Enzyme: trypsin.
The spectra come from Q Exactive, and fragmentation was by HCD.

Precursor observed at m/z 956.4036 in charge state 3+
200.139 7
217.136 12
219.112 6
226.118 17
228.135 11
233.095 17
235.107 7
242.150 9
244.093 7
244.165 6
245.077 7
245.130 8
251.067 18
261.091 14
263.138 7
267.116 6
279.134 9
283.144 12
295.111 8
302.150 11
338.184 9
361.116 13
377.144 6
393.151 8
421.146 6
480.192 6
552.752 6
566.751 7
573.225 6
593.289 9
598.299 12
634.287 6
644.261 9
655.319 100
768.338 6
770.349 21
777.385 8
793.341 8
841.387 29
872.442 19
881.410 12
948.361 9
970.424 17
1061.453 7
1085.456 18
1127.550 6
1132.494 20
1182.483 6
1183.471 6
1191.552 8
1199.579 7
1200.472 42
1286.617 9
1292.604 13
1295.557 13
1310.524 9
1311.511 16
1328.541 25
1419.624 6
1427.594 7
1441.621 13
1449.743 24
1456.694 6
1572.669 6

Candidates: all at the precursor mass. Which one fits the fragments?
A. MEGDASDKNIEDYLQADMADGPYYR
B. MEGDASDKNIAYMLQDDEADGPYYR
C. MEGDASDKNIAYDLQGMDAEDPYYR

(B)
Ion types: b and y; matched: 8 for A, 16 for B and 9 for C.

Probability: 90%
Peak assignments:
200.139  int(NI-CO)
217.136  int(ML-CO)
228.135  int(NI)
233.095  a2
235.107  int(AY)
242.150  int(LQ)
244.093  int(QD)
245.077  int(DE)
245.130  int(ML)
261.091  b2
267.116  int(YM-CO)
295.111  int(YM)
338.184  y2
566.751  b11 2+
598.299  y4
655.319  y5
770.349  y6
841.387  y7
970.424  y8
1061.453  b10
1085.456  y9
1132.494  b11
1182.483  y10-H2O
1200.472  y10
1295.557  b12
1310.524  y11-H2O
1311.511  y11-NH3
1328.541  y11
1441.621  y12
1572.669  y13